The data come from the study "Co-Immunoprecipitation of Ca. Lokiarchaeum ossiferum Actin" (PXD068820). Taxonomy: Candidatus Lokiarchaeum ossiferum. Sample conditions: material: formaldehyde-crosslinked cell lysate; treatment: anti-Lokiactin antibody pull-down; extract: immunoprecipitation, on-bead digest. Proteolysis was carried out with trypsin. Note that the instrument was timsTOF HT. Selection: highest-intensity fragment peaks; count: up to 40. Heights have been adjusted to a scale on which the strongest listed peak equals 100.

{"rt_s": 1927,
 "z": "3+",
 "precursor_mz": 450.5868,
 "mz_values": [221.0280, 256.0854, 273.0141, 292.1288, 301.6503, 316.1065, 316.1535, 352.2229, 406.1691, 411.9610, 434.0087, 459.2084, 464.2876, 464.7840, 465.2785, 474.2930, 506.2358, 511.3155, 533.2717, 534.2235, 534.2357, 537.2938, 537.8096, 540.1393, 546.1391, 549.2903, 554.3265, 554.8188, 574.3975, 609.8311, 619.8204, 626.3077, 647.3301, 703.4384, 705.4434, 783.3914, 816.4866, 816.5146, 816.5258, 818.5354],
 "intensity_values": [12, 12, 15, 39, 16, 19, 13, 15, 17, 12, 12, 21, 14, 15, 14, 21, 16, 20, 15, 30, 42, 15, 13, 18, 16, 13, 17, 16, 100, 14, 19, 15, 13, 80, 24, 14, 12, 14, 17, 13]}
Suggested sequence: NQYQIESVIKK (98%)
Mods: none
Elemental formula: C60H100N16O19
Monoisotopic mass: 1348.7351 Da
Precursor mass error: +2.6 ppm
Intensity explained: 43%
Bonds covered: 5 of 10
Protein: Chaperone protein HtpG (NEF87_004719, A0ABY6I159)
Location: 194-204
Species: Candidatus Lokiarchaeum
Neutral mass: 1348.739 Da
Annotated peaks:
574.3975	y(5)
703.4384	y(6) +E
352.2229	y(6)²⁺
816.5146	y(7) +I
554.3265	y(9)²⁺ +YQ
406.1691	b(3) +NQY
534.2357	b(4) +Q
464.2876	y(8)-NH3²⁺
609.8311	y(10)-NH3²⁺
506.2358	a(4)
316.1535	int. ESV
533.2717	int. QYQI